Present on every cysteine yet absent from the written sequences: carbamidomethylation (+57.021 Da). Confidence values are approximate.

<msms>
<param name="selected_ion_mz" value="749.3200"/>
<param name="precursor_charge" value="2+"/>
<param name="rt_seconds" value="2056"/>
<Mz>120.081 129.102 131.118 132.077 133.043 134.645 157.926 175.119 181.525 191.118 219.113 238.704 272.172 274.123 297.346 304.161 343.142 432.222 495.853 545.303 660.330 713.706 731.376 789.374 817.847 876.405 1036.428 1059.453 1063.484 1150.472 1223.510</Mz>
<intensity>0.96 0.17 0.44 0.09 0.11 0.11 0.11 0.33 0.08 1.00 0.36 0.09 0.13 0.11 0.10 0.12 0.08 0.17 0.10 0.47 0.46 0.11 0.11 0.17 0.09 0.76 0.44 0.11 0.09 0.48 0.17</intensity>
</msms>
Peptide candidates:
1) AFENCSEDLQER (confidence 99%)
Mods: only the fixed ones
Calculated mass: 1496.6202 Da
Precursor mass error: +3.5 ppm
Bonds covered: 10 of 11
Protein: Carbonyl reductase [NADPH] 3 (CBR3, O75828)
Position in protein: 146-157
Taxon: Homo sapiens
Measured neutral mass: 1496.625 Da
Order not shown by the fragments: A1-F2
Identified fragments: Imm-F = 120.081, Imm-C(cam) = 133.043, y1 = 175.119, a2 = 191.118, b2 = 219.113, y2 = 304.161, y3 = 432.222, y4 = 545.303, y5 = 660.330, y6 = 789.374, y7 = 876.405, y8 = 1036.428, y9 = 1150.472

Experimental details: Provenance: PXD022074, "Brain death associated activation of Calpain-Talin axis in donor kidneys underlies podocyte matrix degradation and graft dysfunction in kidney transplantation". Source species: Homo sapiens. Conditions of this sample: run type: fraction series; material: kidney cortex biopsy, pooled; fraction: gel slice 17. Proteolysis was carried out with trypsin. The instrument in this experiment was Q Exactive HF.